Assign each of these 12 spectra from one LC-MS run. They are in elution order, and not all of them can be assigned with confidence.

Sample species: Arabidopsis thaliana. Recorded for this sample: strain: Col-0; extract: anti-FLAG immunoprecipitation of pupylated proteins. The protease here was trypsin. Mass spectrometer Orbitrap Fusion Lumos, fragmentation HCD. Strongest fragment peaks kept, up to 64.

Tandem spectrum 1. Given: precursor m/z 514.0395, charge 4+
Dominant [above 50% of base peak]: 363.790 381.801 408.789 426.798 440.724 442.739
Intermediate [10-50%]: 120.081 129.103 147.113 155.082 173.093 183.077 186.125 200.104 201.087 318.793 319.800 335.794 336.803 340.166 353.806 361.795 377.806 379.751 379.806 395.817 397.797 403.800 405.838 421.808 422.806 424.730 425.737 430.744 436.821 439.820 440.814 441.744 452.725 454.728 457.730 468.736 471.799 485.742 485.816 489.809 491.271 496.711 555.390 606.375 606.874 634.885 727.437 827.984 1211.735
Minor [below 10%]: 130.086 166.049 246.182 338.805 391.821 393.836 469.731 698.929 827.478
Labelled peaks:
147.113,y_1
246.182,y_2
555.390,y_5
1211.735,y_11
606.375,y_11²⁺
698.929,y_12²⁺
727.437,y_13²⁺
827.478,y_15²⁺
200.104,b_2
129.103,y_1-H2O
130.086,y_1-NH3
183.077,b_2-NH3
606.874,y_11²⁺+i
827.984,y_15²⁺+i
Possible identities:
1) AQAEAEGK[Carbamidomethyl]PSESKKPIVVK (20%)
2) AQAEAE[Carbamidomethyl]GKPSESKKPIVVK (5%)
3) other (75%)

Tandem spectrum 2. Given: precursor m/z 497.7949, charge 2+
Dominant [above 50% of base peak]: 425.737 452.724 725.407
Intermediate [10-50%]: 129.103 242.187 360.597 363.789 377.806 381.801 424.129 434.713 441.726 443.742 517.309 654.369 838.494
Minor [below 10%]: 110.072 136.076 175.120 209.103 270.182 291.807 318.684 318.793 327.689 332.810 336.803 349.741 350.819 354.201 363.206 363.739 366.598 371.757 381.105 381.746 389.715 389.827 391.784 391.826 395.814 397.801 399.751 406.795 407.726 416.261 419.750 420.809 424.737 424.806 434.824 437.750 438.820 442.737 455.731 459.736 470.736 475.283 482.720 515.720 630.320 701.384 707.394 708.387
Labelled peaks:
175.120,y_1
416.261,y_3
517.309,y_4
654.369,y_5
327.689,y_5²⁺
725.407,y_6
363.206,y_6²⁺
838.494,y_7
419.750,y_7²⁺
270.182,b_2
707.394,b_6
354.201,b_6²⁺
318.684,y_5-H2O²⁺
708.387,y_6-NH3
129.103,a_1
242.187,a_2
110.072,imm H
Possible identities:
1) [Carbamidomethyl]-VLAHTQIR (75%)
2) other (25%)

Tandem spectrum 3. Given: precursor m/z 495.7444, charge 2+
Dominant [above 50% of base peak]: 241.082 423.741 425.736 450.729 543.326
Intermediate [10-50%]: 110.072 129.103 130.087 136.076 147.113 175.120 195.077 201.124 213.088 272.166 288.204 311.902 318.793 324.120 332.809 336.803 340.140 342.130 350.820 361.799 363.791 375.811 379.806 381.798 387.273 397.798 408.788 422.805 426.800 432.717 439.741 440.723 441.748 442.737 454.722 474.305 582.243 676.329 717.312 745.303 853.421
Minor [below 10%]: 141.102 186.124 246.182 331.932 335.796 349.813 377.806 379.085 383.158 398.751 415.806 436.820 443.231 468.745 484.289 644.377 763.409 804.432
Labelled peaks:
147.113,y_1
246.182,y_2
853.421,y_6
340.140,b_2
582.243,b_4
745.303,b_5
129.103,y_1-H2O
130.087,y_1-NH3
717.312,a_5
110.072,imm H
136.076,imm Y
Possible identities:
1) HW[Oxidation]QNYVK (75%)
2) other (25%)

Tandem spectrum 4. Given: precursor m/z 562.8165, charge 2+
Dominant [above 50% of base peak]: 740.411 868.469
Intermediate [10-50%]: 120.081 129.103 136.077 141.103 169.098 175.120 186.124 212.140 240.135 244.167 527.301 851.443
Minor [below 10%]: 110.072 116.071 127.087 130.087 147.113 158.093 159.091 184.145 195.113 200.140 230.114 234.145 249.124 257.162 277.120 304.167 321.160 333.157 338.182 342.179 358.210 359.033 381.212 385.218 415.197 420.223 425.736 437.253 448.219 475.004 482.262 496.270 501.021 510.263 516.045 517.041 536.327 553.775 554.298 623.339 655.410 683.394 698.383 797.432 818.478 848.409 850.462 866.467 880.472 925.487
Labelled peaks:
175.120,y_1
338.182,y_2
437.253,y_3
536.327,y_4
683.394,y_5
740.411,y_6
868.469,y_7
527.301,y_8²⁺
257.162,b_2
385.218,b_3
158.093,y_1-NH3
321.160,y_2-NH3
420.223,y_3-NH3
851.443,y_7-NH3
240.135,b_2-NH3
554.298,prec-NH3²⁺
304.167,int. GFV
333.157,int. QGF
120.081,imm F
136.077,imm Y
Possible identities:
1) AK[Carbamidomethyl]QGFVVYR (60%)
2) [Carbamidomethyl]-AKQGFVVYR (15%)
3) other (25%)

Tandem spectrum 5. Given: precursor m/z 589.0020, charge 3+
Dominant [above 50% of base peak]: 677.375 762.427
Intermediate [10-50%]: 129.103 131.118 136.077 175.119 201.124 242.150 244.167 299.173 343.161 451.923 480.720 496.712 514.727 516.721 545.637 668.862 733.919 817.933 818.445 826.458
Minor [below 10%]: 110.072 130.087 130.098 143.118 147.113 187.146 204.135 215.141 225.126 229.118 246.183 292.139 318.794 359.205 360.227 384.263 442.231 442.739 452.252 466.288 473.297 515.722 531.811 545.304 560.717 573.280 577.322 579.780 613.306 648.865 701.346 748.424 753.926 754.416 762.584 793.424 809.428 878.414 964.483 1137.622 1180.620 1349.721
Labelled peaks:
175.119,y_1
793.424,y_6
531.811,y_8²⁺
677.375,y_10²⁺
733.919,y_11²⁺
762.427,y_12²⁺
826.458,y_13²⁺
242.150,b_2
299.173,b_3
668.862,y_10-NH3²⁺
225.126,b_2-NH3
110.072,imm H
136.077,imm Y
Possible identities:
1) IQGIPH[Carbamidomethyl]LRPTEYKR (75%)
2) other (25%)

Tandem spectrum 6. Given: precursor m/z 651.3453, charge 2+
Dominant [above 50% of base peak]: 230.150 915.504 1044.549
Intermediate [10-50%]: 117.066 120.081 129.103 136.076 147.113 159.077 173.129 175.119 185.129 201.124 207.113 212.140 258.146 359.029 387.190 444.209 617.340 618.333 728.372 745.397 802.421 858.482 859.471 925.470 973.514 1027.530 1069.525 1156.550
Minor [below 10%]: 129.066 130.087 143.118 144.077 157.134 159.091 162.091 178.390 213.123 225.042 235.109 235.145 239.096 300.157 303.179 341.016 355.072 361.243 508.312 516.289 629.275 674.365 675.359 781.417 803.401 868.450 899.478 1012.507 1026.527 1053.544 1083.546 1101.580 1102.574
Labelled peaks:
175.119,y_1
303.179,y_2
516.289,y_4
617.340,y_5
745.397,y_6
858.482,y_7
915.504,y_8
1044.549,y_9
258.146,b_2
387.190,b_3
444.209,b_4
728.372,y_6-NH3
1026.527,y_9-H2O
1027.530,y_9-NH3
117.066,a_1
230.150,a_2
300.157,int. LEG
Possible identities:
1) [Carbamidomethyl]-SLEGLQTNVQR (55%)
2) other (45%)

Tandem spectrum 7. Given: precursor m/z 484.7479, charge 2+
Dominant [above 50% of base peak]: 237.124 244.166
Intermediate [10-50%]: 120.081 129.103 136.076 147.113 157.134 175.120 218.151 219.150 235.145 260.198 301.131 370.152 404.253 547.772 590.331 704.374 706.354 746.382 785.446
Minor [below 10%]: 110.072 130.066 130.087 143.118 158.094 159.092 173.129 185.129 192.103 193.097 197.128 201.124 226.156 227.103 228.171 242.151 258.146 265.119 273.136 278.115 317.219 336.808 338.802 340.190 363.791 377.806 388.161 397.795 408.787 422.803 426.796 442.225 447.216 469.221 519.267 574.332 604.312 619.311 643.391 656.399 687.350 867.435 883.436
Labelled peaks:
218.151,y_2
317.219,y_3
404.253,y_4
590.331,y_5
704.374,y_6
867.435,y_7
265.119,b_2
201.124,y_2-NH3
687.350,y_6-NH3
237.124,a_2
370.152,int. NWS-H2O
388.161,int. NWS
136.076,imm Y
159.092,imm W
Possible identities:
1) TYNWSVKA (99%)

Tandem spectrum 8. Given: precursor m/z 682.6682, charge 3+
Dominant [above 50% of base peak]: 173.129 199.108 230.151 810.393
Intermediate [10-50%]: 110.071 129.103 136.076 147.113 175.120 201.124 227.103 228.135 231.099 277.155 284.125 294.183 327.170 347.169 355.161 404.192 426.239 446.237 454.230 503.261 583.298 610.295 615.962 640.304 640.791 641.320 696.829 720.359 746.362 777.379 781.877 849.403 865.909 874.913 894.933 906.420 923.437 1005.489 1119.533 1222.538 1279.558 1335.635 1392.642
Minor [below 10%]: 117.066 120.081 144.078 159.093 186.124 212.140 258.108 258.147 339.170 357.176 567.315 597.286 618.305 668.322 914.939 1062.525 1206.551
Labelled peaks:
175.120,y_1
347.169,y_3
446.237,y_4
583.298,y_5
777.379,y_6
906.420,y_7
1005.489,y_8
1119.533,y_9
1279.558,y_10
1392.642,y_11
696.829,y_11²⁺
746.362,y_12²⁺
781.877,y_13²⁺
810.393,y_14²⁺
874.913,y_15²⁺
923.437,y_16²⁺
615.962,y_16³⁺
201.124,b_2
865.909,y_15-H2O²⁺
173.129,a_2
199.108,int. PE-CO
227.103,int. PE
228.135,int. GAV
258.108,int. EGA
284.125,int. PEG
355.161,int. PEGA
357.176,int. EGAV
454.230,int. PEGAV
567.315,int. PEGAVI
110.071,imm H
Possible identities:
1) SIPEGAVIC[Carbamidomethyl]NVEH[Carbamidomethyl]HVGDR (50%)
2) SIPEGAVIC[Carbamidomethyl]NVE[Carbamidomethyl]HHVGDR (20%)
3) other (30%)

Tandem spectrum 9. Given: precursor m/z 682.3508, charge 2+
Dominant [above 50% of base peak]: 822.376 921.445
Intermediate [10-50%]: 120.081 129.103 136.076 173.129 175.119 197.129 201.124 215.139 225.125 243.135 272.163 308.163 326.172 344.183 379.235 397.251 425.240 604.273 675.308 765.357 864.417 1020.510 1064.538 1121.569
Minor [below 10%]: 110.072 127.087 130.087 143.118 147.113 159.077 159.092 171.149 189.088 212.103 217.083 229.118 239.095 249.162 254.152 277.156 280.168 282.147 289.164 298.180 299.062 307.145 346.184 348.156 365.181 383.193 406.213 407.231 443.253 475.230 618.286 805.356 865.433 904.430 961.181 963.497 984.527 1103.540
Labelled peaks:
175.119,y_1
289.164,y_2
475.230,y_3
604.273,y_4
675.308,y_5
822.376,y_6
921.445,y_7
1020.510,y_8
1121.569,y_9
243.135,b_2
344.183,b_3
443.253,b_4
805.356,y_6-NH3
904.430,y_7-NH3
1103.540,y_9-H2O
225.125,b_2-H2O
326.172,b_3-H2O
425.240,b_4-H2O
215.139,a_2
173.129,int. TV-CO
201.124,int. TV
348.156,int. FAE
120.081,imm F
Possible identities:
1) ELTVVFAEE[Carbamidomethyl]NR (70%)
2) other (30%)

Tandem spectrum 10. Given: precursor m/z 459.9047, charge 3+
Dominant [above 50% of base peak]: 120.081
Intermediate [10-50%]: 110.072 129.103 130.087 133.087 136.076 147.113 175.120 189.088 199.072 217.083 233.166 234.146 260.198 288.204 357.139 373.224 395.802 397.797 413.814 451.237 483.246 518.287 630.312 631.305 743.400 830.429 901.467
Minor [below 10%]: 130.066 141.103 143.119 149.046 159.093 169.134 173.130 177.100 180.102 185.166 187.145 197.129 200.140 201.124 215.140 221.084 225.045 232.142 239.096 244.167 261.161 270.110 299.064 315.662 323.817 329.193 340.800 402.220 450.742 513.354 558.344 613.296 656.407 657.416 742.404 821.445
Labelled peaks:
175.120,y_1
232.142,y_2
483.246,y_4
630.312,y_5
315.662,y_5²⁺
743.400,y_6
830.429,y_7
901.467,y_8
451.237,y_8²⁺
261.161,b_2
613.296,y_5-NH3
233.166,a_2
110.072,imm H
120.081,imm F
Possible identities:
1) FIDTASIFGH[Carbamidomethyl]GR (75%)
2) other (25%)

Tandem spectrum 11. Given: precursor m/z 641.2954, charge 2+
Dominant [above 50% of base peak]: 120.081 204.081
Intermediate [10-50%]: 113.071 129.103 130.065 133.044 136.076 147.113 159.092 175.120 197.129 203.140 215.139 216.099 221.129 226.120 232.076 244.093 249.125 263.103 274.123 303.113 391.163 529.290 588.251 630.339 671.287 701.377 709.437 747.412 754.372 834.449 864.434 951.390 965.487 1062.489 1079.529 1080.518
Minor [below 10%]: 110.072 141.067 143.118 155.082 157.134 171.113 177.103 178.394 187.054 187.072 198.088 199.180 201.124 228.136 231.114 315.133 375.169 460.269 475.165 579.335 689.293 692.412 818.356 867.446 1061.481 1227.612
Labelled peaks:
203.140,y_2
315.133,b_4
475.165,b_5
588.251,b_6
689.293,b_7
951.390,b_9
671.287,b_7-H2O
818.356,b_8-H2O
120.081,imm F
133.044,imm C(cam)
Possible identities:
1) AGGEC[Carbamidomethyl]LTFDQLA (90%)

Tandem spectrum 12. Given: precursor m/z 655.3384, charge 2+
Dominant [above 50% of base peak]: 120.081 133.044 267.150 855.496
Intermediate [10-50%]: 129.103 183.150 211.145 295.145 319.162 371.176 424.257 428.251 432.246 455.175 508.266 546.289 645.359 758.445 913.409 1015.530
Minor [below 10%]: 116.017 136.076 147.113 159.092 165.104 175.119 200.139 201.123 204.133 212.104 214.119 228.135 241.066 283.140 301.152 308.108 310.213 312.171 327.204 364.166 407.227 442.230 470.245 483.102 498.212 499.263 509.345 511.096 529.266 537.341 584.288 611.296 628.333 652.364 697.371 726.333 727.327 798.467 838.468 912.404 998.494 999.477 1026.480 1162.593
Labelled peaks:
147.113,y_1
319.162,y_2
432.246,y_3
546.289,y_4
645.359,y_5
758.445,y_6
855.496,y_7
428.251,y_7²⁺
1015.530,y_8
508.266,y_8²⁺
1162.593,y_9
295.145,b_2
455.175,b_3
129.103,y_1-H2O
301.152,y_2-H2O
529.266,y_4-NH3
628.333,y_5-NH3
838.468,y_7-NH3
998.494,y_8-NH3
499.263,y_8-H2O²⁺
267.150,a_2
183.150,int. PI-CO
200.139,int. NL-CO
211.145,int. PI
214.119,int. VN
228.135,int. NL
308.108,int. FC[Carbamidomethyl]
310.213,int. PIV
327.204,int. IVN
371.176,int. C[Carbamidomethyl]PI
424.257,int. PIVN
470.245,int. C[Carbamidomethyl]PIV
537.341,int. PIVNL
120.081,imm F
133.044,imm C(cam)
Possible identities:
1) FFC[Carbamidomethyl]PIVNLD[Carbamidomethyl]K (75%)
2) other (25%)